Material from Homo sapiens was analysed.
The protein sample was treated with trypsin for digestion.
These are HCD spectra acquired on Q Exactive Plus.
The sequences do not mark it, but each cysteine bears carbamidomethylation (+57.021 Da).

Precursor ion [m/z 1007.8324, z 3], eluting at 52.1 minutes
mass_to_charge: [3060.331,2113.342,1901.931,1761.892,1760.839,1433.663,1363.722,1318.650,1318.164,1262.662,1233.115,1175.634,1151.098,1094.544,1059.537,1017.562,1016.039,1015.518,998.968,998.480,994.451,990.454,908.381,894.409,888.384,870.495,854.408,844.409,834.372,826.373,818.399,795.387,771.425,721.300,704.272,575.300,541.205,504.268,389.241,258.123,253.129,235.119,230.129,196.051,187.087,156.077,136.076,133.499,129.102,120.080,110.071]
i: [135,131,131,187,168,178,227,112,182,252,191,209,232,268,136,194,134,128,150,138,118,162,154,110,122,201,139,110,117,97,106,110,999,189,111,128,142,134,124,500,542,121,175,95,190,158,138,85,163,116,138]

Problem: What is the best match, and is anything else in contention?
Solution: AWEGNYLASKPDTPQTSGTFVPVAN[Deamidated]ELK
Confidence: secure
Close rivals: none close

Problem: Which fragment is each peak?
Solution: 120.080 F immonium | 129.102 y1-H2O | 136.076 Y immonium | 230.129 a2 | 258.123 b2 | 389.241 y3 | 504.268 y4 | 541.205 b5-NH3 | 575.300 y5 | 704.272 b6-NH3 | 721.300 b6 | 771.425 y7 | 834.372 b7 | 870.495 y8 | 888.384 b8-NH3 | 994.451 b19-NH3²⁺ | 1015.518 y19²⁺ | 1017.562 y9 | 1094.544 y21²⁺ | 1151.098 y22²⁺ | 1175.634 y11 | 1262.662 y12 | 1318.164 y25²⁺ | 1363.722 y13 | 1433.663 b13 | 1901.931 y18

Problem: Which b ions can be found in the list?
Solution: b2, b6, b7 and b13.

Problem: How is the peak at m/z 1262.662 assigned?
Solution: The peak at m/z 1262.662 comes from y12, that is, the last 12 residues (SGTFVPVANELK), charge 1+.